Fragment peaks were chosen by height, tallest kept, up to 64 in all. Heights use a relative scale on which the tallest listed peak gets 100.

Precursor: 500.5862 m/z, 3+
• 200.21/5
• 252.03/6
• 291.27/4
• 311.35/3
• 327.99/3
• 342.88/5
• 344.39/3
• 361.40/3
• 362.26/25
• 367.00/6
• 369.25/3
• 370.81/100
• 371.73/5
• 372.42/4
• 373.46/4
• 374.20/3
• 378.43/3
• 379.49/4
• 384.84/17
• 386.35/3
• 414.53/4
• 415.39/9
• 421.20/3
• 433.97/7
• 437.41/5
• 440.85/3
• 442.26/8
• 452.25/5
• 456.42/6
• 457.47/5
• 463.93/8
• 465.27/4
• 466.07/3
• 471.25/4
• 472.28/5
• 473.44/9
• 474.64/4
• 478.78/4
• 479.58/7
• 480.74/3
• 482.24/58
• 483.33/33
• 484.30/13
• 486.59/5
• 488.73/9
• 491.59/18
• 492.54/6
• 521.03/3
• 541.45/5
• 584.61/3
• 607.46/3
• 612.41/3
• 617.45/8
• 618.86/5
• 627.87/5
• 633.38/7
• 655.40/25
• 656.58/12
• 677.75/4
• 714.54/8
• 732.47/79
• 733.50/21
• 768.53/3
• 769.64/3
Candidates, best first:
- FVFM[Oxidation]NIDEDIIK - good, 95%
Modified residues: oxidation on M4
Mass error: -0.7 ppm
Neutral mass: 1498.737 Da
Order not fixed by the main ion series: F1-M4, E8-K12
What each peak is: 384.84 b6 2+; 541.45 b4; 617.45 y5; 655.40 b5; 656.58 b5 13C; 714.54 y6-H2O; 732.47 y6; 733.50 y6 13C; 768.53 b6

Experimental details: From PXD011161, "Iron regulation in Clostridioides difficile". Organism of origin: Clostridioides difficile 050-P50-2011. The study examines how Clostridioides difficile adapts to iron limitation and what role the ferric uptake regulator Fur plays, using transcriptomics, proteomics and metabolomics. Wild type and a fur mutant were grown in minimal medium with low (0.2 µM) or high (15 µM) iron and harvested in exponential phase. Sample conditions: material: cells (cytoplasmic proteome); genotype: wild type; treatment: high iron; dose: 15 µM iron; time: exponential growth phase; medium: Clostridium difficile minimal medium (CDMM). The digestion used trypsin. Measured on LTQ Orbitrap Elite (CID). MS2 resolution: low (0.5 m/z tolerance).